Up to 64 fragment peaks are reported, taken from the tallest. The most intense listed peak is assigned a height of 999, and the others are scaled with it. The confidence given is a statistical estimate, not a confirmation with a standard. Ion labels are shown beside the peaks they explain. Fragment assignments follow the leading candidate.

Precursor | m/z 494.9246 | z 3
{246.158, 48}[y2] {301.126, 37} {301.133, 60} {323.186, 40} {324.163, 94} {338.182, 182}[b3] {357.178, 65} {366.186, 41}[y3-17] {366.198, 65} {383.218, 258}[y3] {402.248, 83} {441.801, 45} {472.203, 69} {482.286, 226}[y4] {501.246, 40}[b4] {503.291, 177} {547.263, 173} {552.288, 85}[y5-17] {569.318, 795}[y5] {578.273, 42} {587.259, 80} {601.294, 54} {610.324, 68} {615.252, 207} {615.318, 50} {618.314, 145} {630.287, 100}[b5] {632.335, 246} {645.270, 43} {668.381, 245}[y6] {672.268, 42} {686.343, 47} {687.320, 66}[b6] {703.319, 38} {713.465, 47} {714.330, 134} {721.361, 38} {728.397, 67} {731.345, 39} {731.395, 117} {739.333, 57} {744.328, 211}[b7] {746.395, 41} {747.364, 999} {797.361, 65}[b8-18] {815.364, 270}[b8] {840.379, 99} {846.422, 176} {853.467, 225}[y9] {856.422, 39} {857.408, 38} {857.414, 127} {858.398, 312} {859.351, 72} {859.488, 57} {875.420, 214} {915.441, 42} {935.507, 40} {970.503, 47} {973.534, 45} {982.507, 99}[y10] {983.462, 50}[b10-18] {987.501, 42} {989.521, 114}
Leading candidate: TVHYEGGAVSVHAR
How sure: 99%
PTMs: none
Molecular formula: C64H99N21O20
Calculated mass: 1481.7375 Da
Precursor error: +9.7 ppm
Cleavages seen: 10 of 13
Organism: Homo sapiens
Neutral mass: 1481.752 Da
Order not fixed by the main ion series: T1-H3, A13-R14

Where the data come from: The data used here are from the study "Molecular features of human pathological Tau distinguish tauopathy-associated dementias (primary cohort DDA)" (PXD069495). The sample was taken from Homo sapiens. The sample: material: cerebral cortex; clinical group: chronic traumatic encephalopathy; extract: sarkosyl-insoluble fraction. The peptides come from proteins digested with trypsin. Acquired on timsTOF Pro.